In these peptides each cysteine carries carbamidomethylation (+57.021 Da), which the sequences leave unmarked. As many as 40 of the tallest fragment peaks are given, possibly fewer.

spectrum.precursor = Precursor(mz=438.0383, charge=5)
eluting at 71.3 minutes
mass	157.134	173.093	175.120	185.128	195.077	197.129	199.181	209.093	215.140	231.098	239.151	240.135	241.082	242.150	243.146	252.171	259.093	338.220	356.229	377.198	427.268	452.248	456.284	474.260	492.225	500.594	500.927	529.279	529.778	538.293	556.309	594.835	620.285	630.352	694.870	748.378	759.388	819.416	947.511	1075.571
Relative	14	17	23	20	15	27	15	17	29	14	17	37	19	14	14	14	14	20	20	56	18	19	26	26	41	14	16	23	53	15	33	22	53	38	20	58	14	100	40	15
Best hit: NKLAELEEALQKAKQDMAR
Match probability: 99%
Competing matches: nothing close
PTMs: none | Monoisotopic mass: 2185.1525 Da | Error: +1.2 ppm | Explained intensity: 75% | Protein: Keratin, type II cytoskeletal 5 (KRT5, P13647) | Position in protein: 430-448 | Observed mass: 2185.155 Da
What each peak is: 157.13 int(LA-CO), 175.12 y1, 185.13 int(LA), 231.10 int(EE-CO), 241.08 int(EE-H2O), 242.15 int(LQ), 243.15 b2, 259.09 int(EE), 338.22 b3-H2O, 356.23 b3, 377.20 y3, 427.27 b4, 474.26 y8++, 492.23 y4, 529.28 y9-H2O++, 529.78 y9-NH3++, 538.29 y9++, 556.31 b5, 594.84 y10++, 620.29 y5, 630.35 y11++, 694.87 y12++, 748.38 y6, 759.39 y13++, 819.42 y7, 947.51 y8, 1075.57 y9

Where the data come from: The sample originates from Homo sapiens. Sample conditions: material: cultured colon cancer cells; method: Q Exactive LC-MS/MS. The peptides come from proteins digested with trypsin. Peptides were fragmented with HCD.